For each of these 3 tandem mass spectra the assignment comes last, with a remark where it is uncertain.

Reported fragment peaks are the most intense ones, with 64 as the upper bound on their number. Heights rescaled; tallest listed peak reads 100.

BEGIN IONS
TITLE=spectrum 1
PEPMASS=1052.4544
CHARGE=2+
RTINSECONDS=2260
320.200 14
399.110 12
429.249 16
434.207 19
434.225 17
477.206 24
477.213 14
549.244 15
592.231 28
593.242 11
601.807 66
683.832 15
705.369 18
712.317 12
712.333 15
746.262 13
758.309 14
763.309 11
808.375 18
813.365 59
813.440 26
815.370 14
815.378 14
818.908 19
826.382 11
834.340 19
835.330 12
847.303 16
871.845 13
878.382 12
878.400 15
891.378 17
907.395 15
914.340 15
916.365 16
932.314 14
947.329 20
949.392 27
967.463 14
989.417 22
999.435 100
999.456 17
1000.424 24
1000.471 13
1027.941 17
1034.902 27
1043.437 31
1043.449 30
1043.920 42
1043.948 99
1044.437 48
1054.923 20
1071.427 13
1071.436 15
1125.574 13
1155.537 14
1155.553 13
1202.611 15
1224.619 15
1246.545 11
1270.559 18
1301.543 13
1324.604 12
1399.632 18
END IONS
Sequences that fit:
#1 QYANDNGADGVWTYDDATK	75%
Peak assignments: [(434.225, "y4"), (549.244, "y5"), (712.317, "y6"), (813.365, "y7"), (999.435, "y8"), (1155.537, "y10"), (1270.559, "y11"), (477.206, "b4"), (592.231, "b5"), (763.309, "b7"), (834.340, "b8"), (746.262, "b7-NH3"), (1043.437, "precursor-H2O(2+)"), (1043.948, "precursor-NH3(2+)")]

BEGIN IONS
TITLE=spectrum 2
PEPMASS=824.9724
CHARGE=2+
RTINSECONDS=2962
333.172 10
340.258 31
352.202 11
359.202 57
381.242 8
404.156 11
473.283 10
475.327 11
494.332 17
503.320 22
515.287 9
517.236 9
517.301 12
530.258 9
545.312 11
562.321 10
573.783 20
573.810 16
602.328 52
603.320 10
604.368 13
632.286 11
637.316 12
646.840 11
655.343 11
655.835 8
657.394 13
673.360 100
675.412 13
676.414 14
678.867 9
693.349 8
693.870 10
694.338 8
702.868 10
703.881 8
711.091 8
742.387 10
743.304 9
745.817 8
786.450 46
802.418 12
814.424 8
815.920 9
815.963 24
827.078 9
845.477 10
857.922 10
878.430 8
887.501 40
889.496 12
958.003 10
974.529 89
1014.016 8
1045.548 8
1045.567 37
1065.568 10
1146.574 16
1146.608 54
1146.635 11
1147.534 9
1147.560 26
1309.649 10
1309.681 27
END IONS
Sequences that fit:
#1 LLIYTASTLASGVPSR	75%
Peak assignments: [(359.202, "y3"), (515.287, "y5"), (602.328, "y6"), (673.360, "y7"), (786.450, "y8"), (887.501, "y9"), (974.529, "y10"), (1045.567, "y11"), (1146.608, "y12"), (573.810, "y12(2+)"), (1309.681, "y13"), (655.343, "y13(2+)"), (340.258, "b3"), (503.320, "b4"), (604.368, "b5"), (675.412, "b6"), (646.840, "y13-NH3(2+)"), (702.868, "y14-H2O(2+)"), (657.394, "b6-H2O"), (845.477, "b8-H2O"), (475.327, "a4"), (815.963, "precursor-H2O(2+)")]

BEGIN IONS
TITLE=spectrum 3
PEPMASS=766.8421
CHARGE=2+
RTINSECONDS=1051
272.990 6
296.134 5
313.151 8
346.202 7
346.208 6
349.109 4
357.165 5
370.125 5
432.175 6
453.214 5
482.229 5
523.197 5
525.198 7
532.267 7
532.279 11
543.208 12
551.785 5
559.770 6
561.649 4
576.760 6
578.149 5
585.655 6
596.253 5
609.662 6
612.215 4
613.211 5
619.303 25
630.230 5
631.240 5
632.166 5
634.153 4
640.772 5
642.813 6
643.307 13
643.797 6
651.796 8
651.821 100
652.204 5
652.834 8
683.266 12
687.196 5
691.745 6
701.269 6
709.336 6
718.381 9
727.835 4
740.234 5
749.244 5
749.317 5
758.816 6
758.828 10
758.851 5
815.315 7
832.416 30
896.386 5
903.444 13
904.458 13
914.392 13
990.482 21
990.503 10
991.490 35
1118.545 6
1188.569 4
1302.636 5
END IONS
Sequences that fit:
#1 DDPSQSANVSGEAQK	75%
Peak assignments: [(346.208, "y3"), (532.267, "y5"), (619.303, "y6"), (718.381, "y7"), (832.416, "y8"), (903.444, "y9"), (990.482, "y10"), (1118.545, "y11"), (559.770, "y11(2+)"), (1302.636, "y13"), (651.821, "y13(2+)"), (709.336, "y14(2+)"), (543.208, "b5"), (630.230, "b6"), (701.269, "b7"), (815.315, "b8"), (914.392, "b9"), (1188.569, "y12-NH3"), (642.813, "y13-H2O(2+)"), (643.307, "y13-NH3(2+)"), (525.198, "b5-H2O"), (612.215, "b6-H2O"), (613.211, "b6-NH3"), (683.266, "b7-H2O"), (896.386, "b9-H2O"), (313.151, "PSQ internal")]

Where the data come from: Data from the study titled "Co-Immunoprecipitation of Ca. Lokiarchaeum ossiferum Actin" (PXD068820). Source species: Candidatus Lokiarchaeum ossiferum. The study asks which proteins interact with the archaeal actin homologue (Lokiactin) in the Asgard archaeon Candidatus Lokiarchaeum ossiferum, as part of work on actin-dependent protrusion dynamics and crawling motility. Formaldehyde-crosslinked enrichment cultures were lysed, and Lokiactin complexes were immunoprecipitated with an anti-Lokiactin antibody, with IgG beads as the negative control, in replicate pull-downs. Conditions of this sample: material: formaldehyde-crosslinked cell lysate; treatment: anti-Lokiactin antibody pull-down; extract: immunoprecipitation, on-bead digest. Protease: trypsin. Note that the instrument was timsTOF HT.